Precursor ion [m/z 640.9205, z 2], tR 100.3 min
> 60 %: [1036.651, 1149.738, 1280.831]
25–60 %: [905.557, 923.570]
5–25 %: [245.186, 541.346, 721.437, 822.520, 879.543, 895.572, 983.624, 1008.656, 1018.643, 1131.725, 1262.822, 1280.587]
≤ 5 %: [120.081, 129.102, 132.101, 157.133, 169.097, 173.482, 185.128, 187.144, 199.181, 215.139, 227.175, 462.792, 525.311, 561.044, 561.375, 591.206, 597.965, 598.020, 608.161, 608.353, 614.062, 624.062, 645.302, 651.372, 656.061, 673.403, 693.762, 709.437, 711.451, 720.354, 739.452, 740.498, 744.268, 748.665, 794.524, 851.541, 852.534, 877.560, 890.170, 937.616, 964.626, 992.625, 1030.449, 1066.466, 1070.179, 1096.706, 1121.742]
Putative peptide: ALLSRPALTLLL 0.99
Modified residues: none
Chemical formula: C60H109N15O15
Error: +2.9 ppm
Explained intensity: 81%
Backbone bonds with an ion: 8 of 11
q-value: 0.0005
Protein's organism: Homo sapiens
Marked peaks: 132.101 is y1; 245.186 is y2; 740.498 is y7; 983.624 is y9; 1096.706 is y10; 185.128 is b2; 541.346 is b5; 709.437 is b7; 822.520 is b8; 923.570 is b9; 1036.651 is b10; 1149.738 is b11; 227.175 is y2-H2O; 905.557 is b9-H2O; 1018.643 is b10-H2O; 1131.725 is b11-H2O; 157.133 is a2; 794.524 is a8; 895.572 is a9; 1008.656 is a10; 1121.742 is a11; 1280.831 is p; 169.097 is int(PA); 187.144 is int(LT-CO); 215.139 is int(LT)

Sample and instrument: The sample analysed here came from Homo sapiens. Sample details: run type: fraction series; strain: SK-N-MC expressing HLA-A*02:01; material: cells; health: Ewing sarcoma; treatment: untreated; extract: HLA class I peptides (bb7.2 immunoprecipitation); fraction: 9. Digestion protocol: none (no protease). Acquisition instrument: Orbitrap Fusion.